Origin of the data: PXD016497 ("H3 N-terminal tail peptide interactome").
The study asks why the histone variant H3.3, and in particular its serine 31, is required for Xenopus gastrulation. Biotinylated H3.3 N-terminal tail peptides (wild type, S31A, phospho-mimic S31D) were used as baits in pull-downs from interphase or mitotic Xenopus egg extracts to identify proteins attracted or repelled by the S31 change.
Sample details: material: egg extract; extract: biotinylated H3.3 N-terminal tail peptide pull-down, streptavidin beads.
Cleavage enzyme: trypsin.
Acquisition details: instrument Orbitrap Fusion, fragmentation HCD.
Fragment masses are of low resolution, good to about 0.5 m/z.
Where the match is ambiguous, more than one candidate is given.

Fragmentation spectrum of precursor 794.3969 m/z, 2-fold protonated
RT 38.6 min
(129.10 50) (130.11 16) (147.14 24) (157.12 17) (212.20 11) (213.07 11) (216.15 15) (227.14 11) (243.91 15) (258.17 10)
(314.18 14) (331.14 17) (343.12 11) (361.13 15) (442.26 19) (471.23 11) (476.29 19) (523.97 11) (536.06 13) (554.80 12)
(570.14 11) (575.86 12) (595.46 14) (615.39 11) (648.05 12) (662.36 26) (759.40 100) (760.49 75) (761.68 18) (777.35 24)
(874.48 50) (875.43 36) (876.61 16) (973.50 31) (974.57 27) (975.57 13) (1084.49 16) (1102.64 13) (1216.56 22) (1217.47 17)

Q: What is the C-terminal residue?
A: Residue: lysine (K).

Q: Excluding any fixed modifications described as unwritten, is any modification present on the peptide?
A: None.

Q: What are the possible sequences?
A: GVTNDQVDPSVDTLK (prob. 99%)

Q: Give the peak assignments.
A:
129.10 → a2+
147.14 → y1+
157.12 → b2+
258.17 → b3+
361.13 → y3+
476.29 → y4+
615.39 → b6+
662.36 → y6+
759.40 → y7+
874.48 → y8+
875.43 → y8+ isotope
973.50 → y9+
1084.49 → a11+ or y10-NH3+
1216.56 → y11+
1217.47 → y11+ isotope

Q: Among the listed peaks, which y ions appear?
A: y1, y3, y4, y6, y7, y8, y9 and y11.

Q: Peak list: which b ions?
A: b2, b3 and b6.

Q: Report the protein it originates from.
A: RNA 3'-terminal phosphate cyclase-like protein (rcl1.S, Q2NLA9), residues 119 to 133; number of other genes with the same peptide: 1.

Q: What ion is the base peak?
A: The peak at m/z 759.40 is the ion y7+, which here means the last 7 residues (PSVDTLK), charge 1+.